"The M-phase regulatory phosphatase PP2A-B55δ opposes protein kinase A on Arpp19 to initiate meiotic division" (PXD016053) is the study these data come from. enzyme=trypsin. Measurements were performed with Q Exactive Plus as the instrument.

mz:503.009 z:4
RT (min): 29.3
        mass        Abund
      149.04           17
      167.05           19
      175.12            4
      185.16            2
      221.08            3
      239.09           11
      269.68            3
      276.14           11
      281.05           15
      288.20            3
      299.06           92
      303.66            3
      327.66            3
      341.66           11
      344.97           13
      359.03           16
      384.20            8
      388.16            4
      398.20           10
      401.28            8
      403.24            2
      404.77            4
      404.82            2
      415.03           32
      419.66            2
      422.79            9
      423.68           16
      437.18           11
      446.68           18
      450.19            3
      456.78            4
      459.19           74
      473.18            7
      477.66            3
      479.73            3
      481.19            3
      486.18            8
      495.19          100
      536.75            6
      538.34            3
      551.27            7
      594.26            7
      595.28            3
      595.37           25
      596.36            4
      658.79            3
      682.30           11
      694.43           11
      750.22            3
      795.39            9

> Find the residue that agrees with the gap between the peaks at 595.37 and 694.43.
The residue mass of valine (V) is 99.07, which matches the gap of 99.06.

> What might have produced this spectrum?
HREQMIYNDQVGHLLR
ID confidence: 0.99
Close rivals: none

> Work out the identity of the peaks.
175.12 y1 +R | 288.20 y2 +L | 401.28 y3 +L | 538.34 y4 +H | 269.68 y4²⁺ | 595.37 y5 +G | 694.43 y6 +V | 551.27 b4 | 276.14 b4²⁺ | 682.30 b5 +M | 341.66 b5²⁺ | 795.39 b6 +I | 398.20 b6²⁺ | 479.73 b7²⁺ +Y | 536.75 b8²⁺ +N | 594.26 b9²⁺ +D | 403.24 y7-NH3²⁺

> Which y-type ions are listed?
y1, y2, y3, y4, y5 and y6.

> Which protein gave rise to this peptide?
Glutathione synthetase (XELAEV_18043940mg, A0A974BXN4), residues 435 to 450.

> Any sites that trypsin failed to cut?
Yes, 1: after R2.

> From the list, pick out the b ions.
b4, b5, b6, b7, b8 and b9.